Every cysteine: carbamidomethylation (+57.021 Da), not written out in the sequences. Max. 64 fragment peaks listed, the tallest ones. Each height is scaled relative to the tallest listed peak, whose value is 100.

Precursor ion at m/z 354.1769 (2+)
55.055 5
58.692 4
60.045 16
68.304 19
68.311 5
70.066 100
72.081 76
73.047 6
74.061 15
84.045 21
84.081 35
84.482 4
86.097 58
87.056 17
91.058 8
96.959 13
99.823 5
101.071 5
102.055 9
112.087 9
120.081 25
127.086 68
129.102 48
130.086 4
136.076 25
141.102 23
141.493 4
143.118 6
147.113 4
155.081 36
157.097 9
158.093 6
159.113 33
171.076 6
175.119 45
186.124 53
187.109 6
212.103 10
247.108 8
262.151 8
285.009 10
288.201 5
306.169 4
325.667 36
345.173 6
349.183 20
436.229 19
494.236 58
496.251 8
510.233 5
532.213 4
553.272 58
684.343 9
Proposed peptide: GPGFSSR - very strong, 99%
Formula: C30H46N10O10
Theoretical neutral mass: 706.3398 Da
Precursor error: -0.8 ppm
Matched intensity: 41%
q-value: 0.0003
Precursor neutral mass: 706.339 Da
Specificity: one end was not made by the enzyme
Order not shown by the fragments: none
Matched peaks: 175.119 = y1, 262.151 = y2, 349.183 = y3, 496.251 = y4, 553.272 = y5, 325.667 = y6(2+), 155.081 = b2, 212.103 = b3, 158.093 = y1-NH3, 127.086 = a2, 345.173 = parent-H2O(2+), 60.045 = immonium S, 70.066 = immonium P, 112.087 = immonium R-NH3, 120.081 = immonium F

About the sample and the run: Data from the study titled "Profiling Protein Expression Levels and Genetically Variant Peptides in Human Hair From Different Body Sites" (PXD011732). Sample: Homo sapiens. Protein cleavage by trypsin. Tandem mass spectra were obtained on Q Exactive by means of HCD fragmentation.